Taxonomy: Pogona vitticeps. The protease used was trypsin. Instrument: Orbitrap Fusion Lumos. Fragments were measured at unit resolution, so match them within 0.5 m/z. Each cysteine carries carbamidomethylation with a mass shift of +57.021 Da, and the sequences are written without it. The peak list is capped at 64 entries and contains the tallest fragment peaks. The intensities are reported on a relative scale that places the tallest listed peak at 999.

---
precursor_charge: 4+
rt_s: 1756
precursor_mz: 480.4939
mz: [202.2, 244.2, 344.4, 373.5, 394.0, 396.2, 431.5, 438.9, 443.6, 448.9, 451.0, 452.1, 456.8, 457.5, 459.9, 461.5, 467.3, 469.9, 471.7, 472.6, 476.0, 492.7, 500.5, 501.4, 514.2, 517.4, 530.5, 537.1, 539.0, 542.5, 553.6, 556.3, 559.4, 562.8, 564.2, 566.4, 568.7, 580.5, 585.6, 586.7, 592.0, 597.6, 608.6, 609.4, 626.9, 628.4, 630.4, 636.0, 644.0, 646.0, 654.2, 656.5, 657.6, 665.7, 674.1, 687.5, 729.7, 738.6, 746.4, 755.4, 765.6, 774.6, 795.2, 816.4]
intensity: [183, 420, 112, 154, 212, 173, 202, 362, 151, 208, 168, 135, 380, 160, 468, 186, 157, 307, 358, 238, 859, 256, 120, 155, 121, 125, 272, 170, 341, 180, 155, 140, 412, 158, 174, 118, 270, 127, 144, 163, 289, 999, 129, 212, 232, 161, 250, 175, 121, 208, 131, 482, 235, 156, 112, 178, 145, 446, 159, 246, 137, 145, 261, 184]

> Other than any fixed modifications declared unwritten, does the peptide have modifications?
Nope.

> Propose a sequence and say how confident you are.
NDGSQSDTAVGTVGAAGKKR (prob. 0.99)

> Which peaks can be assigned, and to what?
431.5  y3
559.4  y5
630.4  y6
687.5  y7
608.6  y13(2+)
476.0  prec-H2O(4+)

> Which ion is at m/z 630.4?
Peak m/z 630.4 -> y6: the last 6 residues (AAGKKR), charge 1+.